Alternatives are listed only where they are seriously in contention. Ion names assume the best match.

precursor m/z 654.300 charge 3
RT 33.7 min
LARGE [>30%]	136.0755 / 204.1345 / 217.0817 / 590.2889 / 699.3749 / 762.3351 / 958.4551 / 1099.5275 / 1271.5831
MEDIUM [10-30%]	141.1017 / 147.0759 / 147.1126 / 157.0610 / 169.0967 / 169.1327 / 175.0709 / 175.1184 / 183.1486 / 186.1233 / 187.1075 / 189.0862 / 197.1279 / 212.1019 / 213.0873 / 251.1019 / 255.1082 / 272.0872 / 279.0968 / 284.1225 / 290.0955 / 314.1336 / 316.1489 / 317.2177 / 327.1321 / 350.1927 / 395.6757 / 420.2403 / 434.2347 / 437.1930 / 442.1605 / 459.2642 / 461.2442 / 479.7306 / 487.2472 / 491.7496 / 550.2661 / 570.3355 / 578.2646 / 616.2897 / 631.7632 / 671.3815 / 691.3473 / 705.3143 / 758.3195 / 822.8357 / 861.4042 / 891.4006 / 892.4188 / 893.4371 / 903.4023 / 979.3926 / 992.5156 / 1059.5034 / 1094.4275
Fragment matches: y1 +K at 147.11; y2 +G at 204.13; y3 +L at 317.22; y8 at 979.39; y9 +D at 1094.43; y11++ +PA at 631.76; b5 at 570.34; b6 +E at 699.37; b6++ at 350.19; b8++ +PA at 434.23; b9++ +D at 491.75; b13++ at 758.32; b14++ +E at 822.84; y2-H2O at 186.12; y2-NH3 at 187.11; b2-NH3 at 255.11; a6 at 671.38; internal-PAD at 284.12
Proposed peptide: DRLGKEPADC(cam)EEDELGK
Confidence: 99%
Alternative assignments: none in contention
Molecular formula: C79H129N23O33S
Theoretical neutral mass: 1959.8844 Da
Cleavages seen: 8 of 16
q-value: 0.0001
Measured neutral mass: 1959.878 Da
Probably mixed in: LPNQTHPDTPVGDESQAR (3+, m/z 654.65): y1 at 175.12; y4 at 461.24; y5 at 590.29; b6 at 691.35; y6 at 705.31; y7 at 762.34; y8 at 861.40; y9 at 958.46; y10 at 1059.50; y12 at 1271.58

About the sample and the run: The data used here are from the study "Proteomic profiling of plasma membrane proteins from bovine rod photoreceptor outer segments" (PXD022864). Organisms in this study: Bos taurus and Mus musculus. Sample conditions: material: retina serial section; section number: 3. Enzymatic digestion was performed using trypsin. MS2 spectra: HCD, acquired on Q Exactive HF.